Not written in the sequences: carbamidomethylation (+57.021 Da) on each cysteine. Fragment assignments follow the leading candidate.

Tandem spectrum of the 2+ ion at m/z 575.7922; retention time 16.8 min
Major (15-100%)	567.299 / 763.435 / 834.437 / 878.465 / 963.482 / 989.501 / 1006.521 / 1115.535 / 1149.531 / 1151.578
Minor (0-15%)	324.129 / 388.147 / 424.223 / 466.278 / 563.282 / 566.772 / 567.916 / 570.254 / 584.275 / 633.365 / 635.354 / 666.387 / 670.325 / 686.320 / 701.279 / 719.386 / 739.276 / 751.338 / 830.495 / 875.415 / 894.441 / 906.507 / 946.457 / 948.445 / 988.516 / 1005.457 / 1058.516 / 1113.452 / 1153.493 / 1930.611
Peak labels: 666.387 y6+; 763.435 y7+; 878.465 y8+; 1006.521 y9+; 388.147 b4+; 584.275 b6+; 988.516 y9-H2O+; 989.501 y9-NH3+
Rank 1: GSQDPVTTFAK 99%
Chemical formula: C50H79N13O18
Calculated mass: 1149.5666 Da
Error: +2.8 ppm
Intensity explained: 42%
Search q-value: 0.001
Measured neutral mass: 1149.570 Da
Order taken from the database: G1-S2, T7-K11

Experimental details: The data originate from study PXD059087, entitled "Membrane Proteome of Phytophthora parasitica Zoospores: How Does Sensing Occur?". Sample from Phytophthora nicotianae. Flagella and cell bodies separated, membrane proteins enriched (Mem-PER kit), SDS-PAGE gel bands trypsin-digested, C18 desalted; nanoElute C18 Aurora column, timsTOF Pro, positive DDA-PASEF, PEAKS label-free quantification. Sample details: material: zoospore flagella membrane fraction; time: zoospore stage; medium: V8 liquid medium, then 2% water agar for 7 days, zoospores released in water; extract: membrane-enriched (Mem-PER), SDS-PAGE gel band in-gel tryptic digest. Proteins were proteolysed with trypsin. MS used: timsTOF Pro.